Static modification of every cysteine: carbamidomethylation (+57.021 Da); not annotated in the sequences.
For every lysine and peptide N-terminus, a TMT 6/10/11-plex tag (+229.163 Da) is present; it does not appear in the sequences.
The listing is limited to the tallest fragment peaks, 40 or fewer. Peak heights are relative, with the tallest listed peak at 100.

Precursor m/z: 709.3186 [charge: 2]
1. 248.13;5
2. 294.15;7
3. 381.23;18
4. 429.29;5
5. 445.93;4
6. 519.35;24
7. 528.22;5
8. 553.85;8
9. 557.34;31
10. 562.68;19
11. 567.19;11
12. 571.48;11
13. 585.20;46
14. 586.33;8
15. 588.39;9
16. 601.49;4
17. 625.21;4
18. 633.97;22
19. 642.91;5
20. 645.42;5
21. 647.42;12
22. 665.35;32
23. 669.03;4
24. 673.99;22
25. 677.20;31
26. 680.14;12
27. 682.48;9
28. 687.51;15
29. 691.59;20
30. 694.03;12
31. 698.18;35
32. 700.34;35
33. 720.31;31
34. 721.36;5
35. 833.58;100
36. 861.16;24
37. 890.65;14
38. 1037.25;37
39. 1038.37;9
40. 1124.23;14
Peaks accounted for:
294.15: y2+ +CD
381.23: y3+ +S
528.22: y4+ +M(+15.99)
585.20: y5+ +G
698.18: y6+ +L
861.16: y7+ +Y
429.29: b2+ +QA
557.34: b3+ +Q
720.31: b4+ +Y
833.58: b5+ +L
890.65: b6+ +G
567.19: y5-H2O+
680.14: y6-H2O+
700.34: parent-H2O++
586.33: y5+ iso1
721.36: b4+ iso1
Proposed peptide: QAQYLGM(+15.99)SCD
Match confidence: 99%
Alternatives: none
Modifications: oxidation on M7
Molecular formula: C55[13C]4H93N14[15N]O21S2
Error: +0.7 ppm
Matched intensity: 54%
Backbone bonds with an ion: 7 of 9
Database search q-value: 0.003
Protein: Adenosylhomocysteinase (AHCY, P23526)
Position in protein: 413-422
Protein's organism: Homo sapiens
Termini: one end was not made by the enzyme
Residues whose order the peaks leave open: Q1-A2, C9-D10

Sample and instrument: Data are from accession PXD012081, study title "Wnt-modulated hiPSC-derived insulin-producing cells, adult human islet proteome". Sample source (organism): Homo sapiens. Sample details: run type: fraction series; material: hiPSC-derived pancreatic endocrine cells and adult pancreatic islets (mixed in TMT pool); extract: basic pH reversed-phase peptide fraction. The digesting enzyme was trypsin. Spectra were recorded on Orbitrap Fusion using CID fragmentation. Fragment masses are of low resolution, good to about 0.5 m/z.